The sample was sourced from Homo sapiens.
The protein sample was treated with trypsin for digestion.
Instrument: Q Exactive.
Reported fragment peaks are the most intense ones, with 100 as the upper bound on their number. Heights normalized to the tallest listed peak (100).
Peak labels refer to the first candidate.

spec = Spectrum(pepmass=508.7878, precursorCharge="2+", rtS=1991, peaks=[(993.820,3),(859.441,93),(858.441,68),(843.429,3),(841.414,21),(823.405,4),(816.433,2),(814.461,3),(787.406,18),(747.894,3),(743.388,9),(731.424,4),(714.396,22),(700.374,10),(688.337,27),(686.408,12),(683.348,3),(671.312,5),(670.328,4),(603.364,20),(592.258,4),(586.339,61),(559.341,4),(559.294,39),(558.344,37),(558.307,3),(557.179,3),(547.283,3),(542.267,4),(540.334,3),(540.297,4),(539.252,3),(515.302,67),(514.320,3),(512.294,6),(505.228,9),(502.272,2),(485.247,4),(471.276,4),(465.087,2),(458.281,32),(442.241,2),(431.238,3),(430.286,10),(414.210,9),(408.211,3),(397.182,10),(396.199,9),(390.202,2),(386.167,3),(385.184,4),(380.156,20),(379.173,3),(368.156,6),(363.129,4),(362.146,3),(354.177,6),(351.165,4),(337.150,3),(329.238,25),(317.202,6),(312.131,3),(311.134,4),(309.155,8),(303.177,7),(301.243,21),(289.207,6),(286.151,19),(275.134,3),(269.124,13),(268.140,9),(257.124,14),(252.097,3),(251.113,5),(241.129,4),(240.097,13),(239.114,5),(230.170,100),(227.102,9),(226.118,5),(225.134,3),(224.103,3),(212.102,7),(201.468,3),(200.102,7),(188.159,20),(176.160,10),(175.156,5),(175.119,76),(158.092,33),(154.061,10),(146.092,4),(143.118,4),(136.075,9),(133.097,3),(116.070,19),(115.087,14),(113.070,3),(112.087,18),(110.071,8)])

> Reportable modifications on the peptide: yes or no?
Yes, the peptide is modified: a TMT 6/10/11-plex tag on the N-terminus.

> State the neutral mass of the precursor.
Take the m/z, subtract 1.00728, multiply what remains by 2, and you get 1015.561 Da.

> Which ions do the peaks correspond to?
m/z 112.09: immonium R-NH3
m/z 158.09: y1-NH3+
m/z 175.12: y1+
m/z 230.17: cleaved tag
m/z 257.12: internal-GAQ
m/z 286.15: y2-NH3+
m/z 301.24: a1+
m/z 303.18: y2+
m/z 329.24: b1+
m/z 385.18: internal-GAQQ
m/z 386.17: internal-EGAQ
m/z 414.21: y3-NH3+
m/z 430.29: a2+
m/z 431.24: y3+
m/z 458.28: b2+
m/z 485.25: y4-NH3+
m/z 502.27: y4+
m/z 515.30: b3+
m/z 542.27: y5-NH3+
m/z 558.34: a4+
m/z 559.29: y5+
m/z 586.34: b4+
m/z 670.33: y6-H2O+
m/z 671.31: y6-NH3+
m/z 688.34: y6+
m/z 714.40: b5+

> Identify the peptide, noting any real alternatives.
- (+229.16)-VEGAQQR (99%)